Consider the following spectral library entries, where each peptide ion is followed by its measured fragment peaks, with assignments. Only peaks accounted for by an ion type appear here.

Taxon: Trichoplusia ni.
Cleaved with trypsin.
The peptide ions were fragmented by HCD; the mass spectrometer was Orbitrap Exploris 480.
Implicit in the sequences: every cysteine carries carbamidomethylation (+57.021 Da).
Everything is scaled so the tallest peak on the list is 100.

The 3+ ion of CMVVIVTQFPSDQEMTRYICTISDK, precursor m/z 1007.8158
mz 391.146 intens 100.0 b3
mz 292.078 intens 66.0 b2
mz 972.444 intens 48.4 y16++
mz 490.214 intens 39.1 b4
mz 1160.530 intens 37.8 y19++
mz 1210.065 intens 32.8 y20++
mz 1045.980 intens 32.3 y17++
mz 264.083 intens 31.0 a2
mz 1943.885 intens 28.3 y16
mz 349.171 intens 25.3 y3
mz 1266.611 intens 20.9 y21++
mz 230.113 intens 17.3 int(TQ)
mz 603.299 intens 17.2 b5
mz 1316.142 intens 14.9 y22++
mz 363.152 intens 13.5 a3
mz 213.160 intens 11.4 int(VI)
mz 723.335 intens 11.2 y6
mz 133.043 intens 10.4 a1
mz 1101.499 intens 10.1 y18-NH3++
mz 129.102 intens 9.4 y1-H2O
mz 147.113 intens 8.7 y1
mz 1110.011 intens 8.5 y18++
mz 1644.771 intens 8.4 y13
mz 312.228 intens 8.2 int(VVI)
mz 1365.679 intens 7.5 y23++
mz 822.890 intens 7.2 y13++
mz 462.256 intens 7.1 y4
mz 311.171 intens 6.5 int(VTQ-H2O)
mz 1037.467 intens 6.1 y17-NH3++
mz 262.139 intens 5.8 y2
mz 563.306 intens 5.7 y5
mz 462.219 intens 5.6 a4
mz 963.940 intens 5.4 y16-NH3++
mz 185.165 intens 5.4 int(VI-CO)
mz 1201.562 intens 5.3 y20-NH3++
mz 329.183 intens 5.2 int(VTQ)
mz 130.086 intens 4.8 y1-NH3
mz 476.249 intens 4.7 int(VTQF)
mz 199.144 intens 4.5 int(VV)
mz 1926.871 intens 4.3 y16-NH3
mz 377.183 intens 4.3 int(TQF)
mz 373.190 intens 4.2 int(QFP)
mz 171.149 intens 4.1 int(VV-CO)
mz 442.267 intens 4.1 int(IVTQ)
mz 1258.099 intens 3.5 y21-NH3++
mz 575.307 intens 3.3 a5
mz 1516.706 intens 3.3 y12
mz 999.488 intens 3.2 y8
How sure: 99%

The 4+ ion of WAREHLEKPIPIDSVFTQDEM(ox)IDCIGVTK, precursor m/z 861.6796
mz 120.081 intens 100.0 immonium F
mz 886.476 intens 92.9 b15++
mz 792.391 intens 91.2 y7
mz 248.160 intens 70.2 y2
mz 630.847 intens 66.8 b10++
mz 905.478 intens 62.6 y8
mz 951.501 intens 62.5 b16-NH3++
mz 960.512 intens 60.5 b16++ iso1
mz 793.415 intens 57.5 b6
mz 836.947 intens 55.1 b14++
mz 404.250 intens 54.5 y4
mz 960.016 intens 44.7 b16++
mz 922.453 intens 44.3 b7
mz 147.113 intens 42.0 y1
mz 558.301 intens 35.3 b14+++
mz 1052.524 intens 34.4 y9
mz 143.118 intens 31.6 int(IG-CO)
mz 1050.550 intens 31.4 b8
mz 1132.077 intens 31.0 b19++
mz 1296.600 intens 30.4 y11
mz 827.941 intens 30.3 b14-H2O++
mz 677.366 intens 29.8 y6
mz 1260.689 intens 29.6 b10
mz 877.474 intens 27.5 b15-H2O++
mz 988.517 intens 27.3 y9-CH4SO
mz 680.325 intens 26.6 b5
mz 173.129 intens 25.1 int(VT-CO)
mz 201.123 intens 24.4 int(VT)
mz 704.319 intens 23.9 y12-NH3++
mz 326.170 intens 22.7 int(PID)
mz 1196.598 intens 21.7 b20++
mz 1270.120 intens 21.6 b21++
mz 171.113 intens 20.7 int(IG)
mz 1001.524 intens 20.2 b17-H2O++
mz 129.102 intens 20.2 y1-H2O
mz 345.140 intens 20.0 int(TQD)
How sure: 99%

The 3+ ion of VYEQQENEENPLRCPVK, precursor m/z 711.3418
mz 136.076 intens 100.0 immonium Y
mz 235.144 intens 82.8 a2
mz 935.440 intens 34.5 y15++
mz 862.409 intens 24.9 y14-NH3++
mz 263.139 intens 23.8 b2
mz 869.504 intens 23.3 y7
mz 926.933 intens 19.3 y15-NH3++
mz 806.892 intens 19.2 y13++
mz 1016.975 intens 18.4 y16++
mz 742.861 intens 17.3 y12++
mz 798.882 intens 17.3 y13-NH3++ iso1
mz 870.924 intens 16.8 y14++
mz 798.381 intens 15.7 y13-NH3++
mz 147.113 intens 15.5 y1
mz 129.102 intens 13.0 y1-H2O
mz 503.264 intens 11.3 y4
mz 343.234 intens 11.2 y3
mz 926.430 intens 10.6 y15-H2O++
mz 130.086 intens 10.4 y1-NH3
mz 678.340 intens 9.7 y11++
mz 734.352 intens 9.6 y12-NH3++
mz 1112.591 intens 9.4 y9
mz 983.546 intens 9.4 y8
mz 861.916 intens 8.8 y14-H2O++
mz 659.367 intens 8.2 y5
mz 1355.672 intens 8.1 y11
How sure: 99%